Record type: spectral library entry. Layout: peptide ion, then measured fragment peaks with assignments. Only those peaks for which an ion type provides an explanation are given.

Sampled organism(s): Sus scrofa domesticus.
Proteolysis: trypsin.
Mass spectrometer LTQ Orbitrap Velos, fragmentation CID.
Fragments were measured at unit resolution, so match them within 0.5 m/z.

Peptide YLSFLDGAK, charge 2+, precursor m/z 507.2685
249.22;100 a2
275.25;12 y3
277.24;44 b2
364.28;7 b3
390.37;11 y4
650.49;13 y6
719.56;17 y7-H2O
737.40;76 y7
Confidence: very strong

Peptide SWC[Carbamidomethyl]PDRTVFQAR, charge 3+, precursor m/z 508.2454
274.19;9 b2
434.29;7 b3
439.45;2 y7 2+
521.32;8 y4
545.50;55 y9 2+
625.54;100 y10 2+
Confidence: very strong